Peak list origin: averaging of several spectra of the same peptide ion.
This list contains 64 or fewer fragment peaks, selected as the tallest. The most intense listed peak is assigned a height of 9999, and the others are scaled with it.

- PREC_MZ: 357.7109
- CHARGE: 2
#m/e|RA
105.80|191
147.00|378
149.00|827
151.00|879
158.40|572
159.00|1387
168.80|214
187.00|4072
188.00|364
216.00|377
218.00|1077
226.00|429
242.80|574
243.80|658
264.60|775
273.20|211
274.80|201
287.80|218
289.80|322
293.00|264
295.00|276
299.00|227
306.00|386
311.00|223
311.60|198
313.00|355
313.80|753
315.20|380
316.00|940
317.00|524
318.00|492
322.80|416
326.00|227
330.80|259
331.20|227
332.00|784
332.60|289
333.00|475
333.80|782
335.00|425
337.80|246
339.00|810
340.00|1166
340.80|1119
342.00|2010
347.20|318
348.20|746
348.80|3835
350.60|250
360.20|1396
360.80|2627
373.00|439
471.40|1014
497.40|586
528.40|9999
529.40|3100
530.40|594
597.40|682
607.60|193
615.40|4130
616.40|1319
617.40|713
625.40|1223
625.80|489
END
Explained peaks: 147.00 [y1+ +K] | 218.00 [y2+ +A] | 471.40 [y5+ +PGV] | 528.40 [y6+ +G] | 615.40 [y7+ +S] | 187.00 [b2+ +VS] | 597.40 [y7-H2O+] | 226.00 [b3-H2O+] | 159.00 [a2+] | 348.80 [precursor-H2O++] | 529.40 [y6+ 13C] | 616.40 [y7+ 13C]
Matches:
  VSGPGVAK, confident
Mods: none
Calculated monoisotopic mass: 713.4072 Da
Backbone bonds with an ion: 5 of 7

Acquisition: Sampled organism(s): Danio rerio. Ions fragmented via CID. The fragment scans are low resolution (about ±0.5 m/z).